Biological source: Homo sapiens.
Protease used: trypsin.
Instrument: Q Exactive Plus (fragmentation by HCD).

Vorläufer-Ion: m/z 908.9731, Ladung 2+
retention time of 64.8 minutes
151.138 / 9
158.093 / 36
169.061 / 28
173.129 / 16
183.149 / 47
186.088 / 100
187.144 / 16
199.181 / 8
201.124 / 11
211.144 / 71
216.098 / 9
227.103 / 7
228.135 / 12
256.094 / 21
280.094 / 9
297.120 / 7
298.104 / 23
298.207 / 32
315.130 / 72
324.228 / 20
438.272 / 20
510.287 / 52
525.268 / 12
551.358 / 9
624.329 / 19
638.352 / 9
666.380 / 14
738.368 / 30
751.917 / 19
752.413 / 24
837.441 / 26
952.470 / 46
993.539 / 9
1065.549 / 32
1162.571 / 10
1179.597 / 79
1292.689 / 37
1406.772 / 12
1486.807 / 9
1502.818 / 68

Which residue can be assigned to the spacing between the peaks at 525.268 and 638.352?
Gap of 113.084 observed, consistent with residue mass 113.084 for leucine or isoleucine (L/I).

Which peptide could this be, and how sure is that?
{"NAEPLINLDVNNPDFK[Label:2H(4)]": "very high, 99%"}

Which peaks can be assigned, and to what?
{"b2": 186.088, "y10": 1179.597, "b3": 315.130, "int PL": 211.144, "y13": 1502.818, "y4": 510.287, "int PL-CO": 183.149, "y8": 952.470, "y11": 1292.689, "a2": 158.093, "y2": 298.207, "y9": 1065.549, "y6": 738.368, "b2-NH3": 169.061, "y7": 837.441, "y13^2 iso1": 752.413, "b3-NH3": 298.104, "int PLI": 324.228, "int PLIN": 438.272, "y5": 624.329, "y13^2": 751.917, "int PLINLD": 666.380, "b5": 525.268, "int IN": 228.135, "y10-NH3": 1162.571, "int PLINL": 551.358, "b6": 638.352, "y1": 151.138, "int EP": 227.103, "b3-H2O": 297.120}

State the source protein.
RNA transcription, translation and transport factor protein (RTRAF, Q9Y224), residues 116 to 131.

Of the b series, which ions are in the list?
b2, b3, b5 and b6.

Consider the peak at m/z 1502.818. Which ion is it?
m/z 1502.818 is assigned as y13, that is, the last 13 residues (PLINLDVNNPDFK), charge 1+.